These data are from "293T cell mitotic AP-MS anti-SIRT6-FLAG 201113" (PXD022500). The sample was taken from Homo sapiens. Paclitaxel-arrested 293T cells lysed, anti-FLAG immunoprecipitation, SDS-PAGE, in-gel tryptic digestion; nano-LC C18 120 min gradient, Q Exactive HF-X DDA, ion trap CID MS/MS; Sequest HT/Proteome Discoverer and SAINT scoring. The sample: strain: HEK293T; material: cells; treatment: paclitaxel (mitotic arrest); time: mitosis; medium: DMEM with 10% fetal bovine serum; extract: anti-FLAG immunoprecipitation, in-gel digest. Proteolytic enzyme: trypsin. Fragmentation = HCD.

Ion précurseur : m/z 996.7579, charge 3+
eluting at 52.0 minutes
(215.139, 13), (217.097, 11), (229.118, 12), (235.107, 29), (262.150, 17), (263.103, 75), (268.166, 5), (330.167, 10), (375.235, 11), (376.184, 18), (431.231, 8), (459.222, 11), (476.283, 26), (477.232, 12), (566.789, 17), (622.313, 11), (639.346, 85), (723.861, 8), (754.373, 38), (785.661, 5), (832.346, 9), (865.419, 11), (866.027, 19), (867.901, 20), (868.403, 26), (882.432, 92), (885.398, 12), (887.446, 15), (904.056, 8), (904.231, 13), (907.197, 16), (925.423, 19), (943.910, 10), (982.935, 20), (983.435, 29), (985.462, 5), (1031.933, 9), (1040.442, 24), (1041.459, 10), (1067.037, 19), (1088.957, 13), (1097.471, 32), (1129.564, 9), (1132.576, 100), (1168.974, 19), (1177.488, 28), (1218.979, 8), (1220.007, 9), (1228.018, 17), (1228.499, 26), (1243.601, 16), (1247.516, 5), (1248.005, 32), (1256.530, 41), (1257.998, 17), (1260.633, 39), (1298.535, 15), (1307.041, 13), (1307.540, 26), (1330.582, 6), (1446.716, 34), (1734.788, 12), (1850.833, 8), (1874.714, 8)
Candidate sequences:
1. FDLTGTC[Carbamidomethyl]NDDDC[Carbamidomethyl]QWQHIQDYTLSR, 99%
Formula: C125H182N36O46S2
Calculated monoisotopic mass: 2987.2450 Da
Bond coverage: 19 of 23
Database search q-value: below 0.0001
Protein match: Zinc finger C3H1 domain-containing protein (ZFC3H1, O60293)
Residues: 1188-1211
Neutral mass: 2987.252 Da
Ion assignments: 215.139 -> internal LT, 229.118 -> internal DL, 235.107 -> a2+, 262.150 -> y2+, 263.103 -> b2+, 330.167 -> internal DLT, 375.235 -> y3+, 376.184 -> b3+, 459.222 -> b4-H2O+, 476.283 -> y4+, 477.232 -> b4+, 566.789 -> y9++, 622.313 -> y5-NH3+, 639.346 -> y5+, 723.861 -> y11++, 754.373 -> y6+, 865.419 -> y7-NH3+, 867.901 -> y13++, 868.403 -> y13++ iso1, 882.432 -> y7+, 925.423 -> y14++, 982.935 -> y15++, 983.435 -> y15++ iso1, 1031.933 -> y16-NH3++, 1040.442 -> y16++, 1088.957 -> y17-NH3++, 1097.471 -> y17++, 1132.576 -> y9+, 1168.974 -> y18-NH3++, 1177.488 -> y18++, 1218.979 -> y19-H2O++, 1228.018 -> y19++, 1243.601 -> y10-NH3+, 1247.516 -> y20-H2O++, 1248.005 -> b20-H2O++, 1256.530 -> y20++, 1260.633 -> y10+, 1298.535 -> b21-H2O++, 1307.041 -> y21++, 1307.540 -> b21++, 1446.716 -> y11+, 1734.788 -> y13+